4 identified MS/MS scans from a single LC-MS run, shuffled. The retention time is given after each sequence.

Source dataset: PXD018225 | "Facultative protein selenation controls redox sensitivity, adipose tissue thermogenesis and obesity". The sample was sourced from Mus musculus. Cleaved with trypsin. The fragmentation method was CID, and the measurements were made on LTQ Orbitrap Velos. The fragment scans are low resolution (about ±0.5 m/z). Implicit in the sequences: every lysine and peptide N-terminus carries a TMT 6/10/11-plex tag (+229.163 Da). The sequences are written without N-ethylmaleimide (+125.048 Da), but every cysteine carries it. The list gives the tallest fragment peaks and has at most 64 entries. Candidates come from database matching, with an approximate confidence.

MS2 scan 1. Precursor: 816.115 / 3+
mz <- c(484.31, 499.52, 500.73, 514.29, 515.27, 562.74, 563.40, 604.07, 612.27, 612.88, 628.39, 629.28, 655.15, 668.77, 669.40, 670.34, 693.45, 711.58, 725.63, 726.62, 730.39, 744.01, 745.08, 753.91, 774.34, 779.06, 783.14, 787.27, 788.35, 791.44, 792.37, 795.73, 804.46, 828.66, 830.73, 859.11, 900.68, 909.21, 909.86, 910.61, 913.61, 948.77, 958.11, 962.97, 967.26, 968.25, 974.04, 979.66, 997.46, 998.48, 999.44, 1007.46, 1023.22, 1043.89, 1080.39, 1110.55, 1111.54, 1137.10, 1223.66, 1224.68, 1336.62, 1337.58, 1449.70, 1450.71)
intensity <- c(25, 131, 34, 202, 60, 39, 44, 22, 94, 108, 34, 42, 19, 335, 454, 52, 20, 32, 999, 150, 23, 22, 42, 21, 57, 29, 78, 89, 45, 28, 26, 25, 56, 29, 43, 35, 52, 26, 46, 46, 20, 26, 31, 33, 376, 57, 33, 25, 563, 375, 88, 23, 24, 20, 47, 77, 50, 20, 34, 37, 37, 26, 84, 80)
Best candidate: MRDSYIEVLLPLGTDPELR
Posterior probability: 0.99
Runners-up: none found
Peak identities: {"499.52": "y9(2+)", "514.29": "y4", "515.27": "y4+i", "562.74": "b7(2+)", "629.28": "y5", "668.77": "b9(2+)", "725.63": "b10(2+)", "730.39": "y6", "787.27": "y7", "788.35": "y7+i", "859.11": "b13(2+)", "967.26": "b15(2+)", "997.46": "y9", "998.48": "y9+i", "1110.55": "y10", "1111.54": "y10+i", "1336.62": "b9", "1337.58": "b9+i", "1449.70": "b10", "1450.71": "b10+i"}
tR = 102.2 min

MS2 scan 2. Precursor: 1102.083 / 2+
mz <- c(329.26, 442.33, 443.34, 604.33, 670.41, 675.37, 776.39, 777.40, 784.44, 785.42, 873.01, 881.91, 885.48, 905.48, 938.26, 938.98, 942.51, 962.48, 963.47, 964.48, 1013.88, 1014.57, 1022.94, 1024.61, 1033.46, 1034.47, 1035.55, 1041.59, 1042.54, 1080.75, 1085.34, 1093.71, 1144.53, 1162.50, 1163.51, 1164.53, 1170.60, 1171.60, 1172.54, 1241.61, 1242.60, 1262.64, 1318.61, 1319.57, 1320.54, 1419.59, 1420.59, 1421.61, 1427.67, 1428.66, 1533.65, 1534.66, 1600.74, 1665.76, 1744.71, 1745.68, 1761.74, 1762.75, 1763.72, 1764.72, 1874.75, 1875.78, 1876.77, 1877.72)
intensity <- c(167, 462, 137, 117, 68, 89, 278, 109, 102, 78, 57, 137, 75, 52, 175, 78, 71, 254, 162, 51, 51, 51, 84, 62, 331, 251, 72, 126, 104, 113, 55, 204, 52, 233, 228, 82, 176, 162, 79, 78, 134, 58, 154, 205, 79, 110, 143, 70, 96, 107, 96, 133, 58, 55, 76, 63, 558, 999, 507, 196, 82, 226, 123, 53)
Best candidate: VLPMNTGVEAGETACK
Posterior probability: 0.99
Runners-up: none found
Peak identities: {"329.26": "b1", "442.33": "b2", "443.34": "b2+i", "604.33": "y2", "670.41": "b4", "675.37": "y3", "776.39": "y4", "777.40": "y4+i", "784.44": "b5", "881.91": "y14(2+)", "885.48": "b6", "905.48": "y5", "938.26": "y15(2+)", "942.51": "b7", "962.48": "y6", "963.47": "y6+i", "1024.61": "b8-17", "1033.46": "y7", "1034.47": "y7+i", "1041.59": "b8", "1042.54": "b8+i", "1144.53": "y8-18", "1162.50": "y8", "1170.60": "b9", "1171.60": "b9+i", "1241.61": "b10", "1318.61": "y10", "1419.59": "y11", "1427.67": "b12", "1428.66": "b12+i", "1533.65": "y12", "1744.71": "y14-17", "1745.68": "y14-17+i", "1761.74": "y14", "1874.75": "y15"}
tR = 61.6 min

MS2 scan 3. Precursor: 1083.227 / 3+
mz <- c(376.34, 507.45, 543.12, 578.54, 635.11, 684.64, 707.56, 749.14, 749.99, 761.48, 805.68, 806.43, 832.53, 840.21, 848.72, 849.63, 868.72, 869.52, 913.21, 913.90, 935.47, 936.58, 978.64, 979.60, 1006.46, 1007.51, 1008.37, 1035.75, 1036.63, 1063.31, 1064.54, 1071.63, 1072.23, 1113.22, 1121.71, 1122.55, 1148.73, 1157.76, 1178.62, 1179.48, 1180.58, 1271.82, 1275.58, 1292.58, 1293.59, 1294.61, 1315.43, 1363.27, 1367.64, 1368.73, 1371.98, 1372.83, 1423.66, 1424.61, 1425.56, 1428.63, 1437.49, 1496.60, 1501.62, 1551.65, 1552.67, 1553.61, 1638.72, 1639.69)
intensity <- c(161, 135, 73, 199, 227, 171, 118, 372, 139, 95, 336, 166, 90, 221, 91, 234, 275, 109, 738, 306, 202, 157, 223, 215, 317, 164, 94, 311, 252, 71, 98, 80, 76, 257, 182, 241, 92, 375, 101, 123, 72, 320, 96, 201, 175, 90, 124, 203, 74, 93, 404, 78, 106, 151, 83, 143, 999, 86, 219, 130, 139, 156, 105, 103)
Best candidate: FEALAAHDALVELSGAMNTAACSLMK
Posterior probability: 0.99
Runners-up: none found
Peak identities: {"376.34": "y1", "507.45": "y2", "543.12": "b8(2+)", "578.54": "b9(2+)", "635.11": "b10(2+)", "684.64": "b11(2+)", "707.56": "y4", "749.14": "b12(2+)", "761.48": "b5", "805.68": "b13(2+)", "832.53": "b6", "848.72": "b14(2+)", "913.21": "b16(2+)", "935.47": "y5", "978.64": "b17(2+)", "1006.46": "y6", "1007.51": "y6+i", "1035.75": "b18(2+)", "1121.71": "b20(2+)", "1178.62": "y8", "1275.58": "y9-17", "1292.58": "y9", "1293.59": "y9+i", "1367.64": "b11", "1371.98": "y24(2+)", "1423.66": "y10", "1496.60": "b12", "1551.65": "y12", "1552.67": "y12+i", "1638.72": "y13", "1639.69": "y13+i"}
tR = 147.5 min

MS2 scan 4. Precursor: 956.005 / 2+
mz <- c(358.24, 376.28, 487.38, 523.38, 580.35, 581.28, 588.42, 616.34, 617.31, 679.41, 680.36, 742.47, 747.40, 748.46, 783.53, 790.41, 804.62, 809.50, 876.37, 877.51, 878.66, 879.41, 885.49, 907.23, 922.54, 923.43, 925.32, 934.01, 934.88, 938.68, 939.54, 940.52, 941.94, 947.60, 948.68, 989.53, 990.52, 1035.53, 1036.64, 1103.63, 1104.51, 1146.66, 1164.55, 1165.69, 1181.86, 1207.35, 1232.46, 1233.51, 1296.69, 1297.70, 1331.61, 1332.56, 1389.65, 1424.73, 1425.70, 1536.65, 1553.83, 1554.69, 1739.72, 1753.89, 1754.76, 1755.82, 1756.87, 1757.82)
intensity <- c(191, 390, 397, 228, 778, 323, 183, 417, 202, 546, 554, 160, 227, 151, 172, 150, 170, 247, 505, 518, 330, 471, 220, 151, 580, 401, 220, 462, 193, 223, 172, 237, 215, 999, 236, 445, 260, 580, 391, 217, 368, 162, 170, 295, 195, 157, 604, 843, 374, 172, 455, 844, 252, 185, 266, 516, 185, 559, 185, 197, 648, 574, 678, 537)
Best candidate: QEEMELNEVGFK
Posterior probability: 0.99
Runners-up: none found
Peak identities: {"358.24": "b1", "376.28": "y1", "487.38": "b2", "523.38": "y2", "580.35": "y3", "581.28": "y3+i", "588.42": "a3", "616.34": "b3", "617.31": "b3+i", "679.41": "y4", "747.40": "b4", "790.41": "y5-18", "876.37": "b5", "922.54": "y6", "923.43": "y6+i", "989.53": "b6", "990.52": "b6+i", "1035.53": "y7", "1036.64": "y7+i", "1103.63": "b7", "1146.66": "y8-18", "1164.55": "y8", "1232.46": "b8", "1331.61": "b9", "1424.73": "y10", "1553.83": "y11"}
tR = 52.3 min